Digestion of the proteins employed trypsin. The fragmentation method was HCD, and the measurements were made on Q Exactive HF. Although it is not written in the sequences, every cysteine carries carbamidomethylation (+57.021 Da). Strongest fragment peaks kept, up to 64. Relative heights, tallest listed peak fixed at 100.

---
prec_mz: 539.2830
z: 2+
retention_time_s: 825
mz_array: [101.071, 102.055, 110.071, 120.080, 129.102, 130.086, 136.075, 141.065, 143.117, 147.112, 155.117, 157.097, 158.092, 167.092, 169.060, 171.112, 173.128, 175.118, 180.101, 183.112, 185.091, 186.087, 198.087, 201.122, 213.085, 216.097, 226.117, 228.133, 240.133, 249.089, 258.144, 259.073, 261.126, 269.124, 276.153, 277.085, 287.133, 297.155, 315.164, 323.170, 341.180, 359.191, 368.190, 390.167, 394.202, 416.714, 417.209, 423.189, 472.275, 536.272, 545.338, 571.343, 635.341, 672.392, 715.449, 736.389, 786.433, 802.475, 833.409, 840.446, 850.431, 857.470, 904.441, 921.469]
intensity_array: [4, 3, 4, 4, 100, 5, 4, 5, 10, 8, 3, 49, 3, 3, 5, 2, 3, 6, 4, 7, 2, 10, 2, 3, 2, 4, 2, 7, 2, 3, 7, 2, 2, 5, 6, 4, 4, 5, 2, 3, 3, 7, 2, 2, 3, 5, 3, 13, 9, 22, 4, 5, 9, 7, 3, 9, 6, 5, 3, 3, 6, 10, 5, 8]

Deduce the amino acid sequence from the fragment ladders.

With m/z 539.2830 and charge 2+, the precursor has a neutral mass of 1076.551 Da.

The y ions, taken from the C-terminus, build up from water plus a proton (19.018):
y1 147.112: +128.094 = K
y2 276.153: +129.041 = E
y3 423.189: +147.036 = M(+15.99)
y4 536.272: +113.083 = L/I
y5 635.341: +99.069 = V
y6 736.389: +101.048 = T
y7 850.431: +114.042 = N
y8 921.469: +71.038 = A
Delta mass, final y ion to intact peptide (MH+): 156.09 = possibly R, or G + V

b fragments, read from the N-terminus, starting with one proton (1.007):
b ion 157.097: +156.090 = possibly R, or G + V
b ion 228.133: +71.036 = A

Combined: <gap 156.090>ANTVLM[Oxidation]EK. These steps give only the mass of each gap. Read L as L or I.

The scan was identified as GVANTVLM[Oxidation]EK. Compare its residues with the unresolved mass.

156.090: GV, 156.090 by calculation
Peptide mass: 1076.554 Da (calculated).

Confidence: 0.99
Peak identities: [(147.11, "y1"), (276.15, "y2"), (423.19, "y3"), (536.27, "y4"), (635.34, "y5"), (736.39, "y6"), (850.43, "y7"), (921.47, "y8"), (157.10, "b2"), (228.13, "b3"), (130.09, "y1-NH3"), (258.14, "y2-H2O"), (359.19, "y3-CH4SO"), (472.28, "y4-CH4SO"), (571.34, "y5-CH4SO"), (672.39, "y6-CH4SO"), (786.43, "y7-CH4SO"), (833.41, "y7-NH3"), (416.71, "y7-H2O++"), (417.21, "y7-NH3++"), (857.47, "y8-CH4SO"), (904.44, "y8-NH3"), (129.10, "a2"), (143.12, "internal VA-CO"), (158.09, "internal AN-CO"), (171.11, "internal VA"), (173.13, "internal TV-CO"), (183.11, "internal TV-H2O"), (186.09, "internal AN"), (198.09, "internal NT-H2O"), (201.12, "internal TV"), (216.10, "internal NT"), (249.09, "internal M[Oxidation]E-CO"), (259.07, "internal M[Oxidation]E-H2O"), (261.13, "internal LM[Oxidation]"), (269.12, "internal ANT-H2O"), (277.09, "internal M[Oxidation]E"), (287.13, "internal ANT"), (297.16, "internal NTV-H2O"), (315.16, "internal NTV"), (390.17, "internal LM[Oxidation]E"), (102.06, "imm. E")]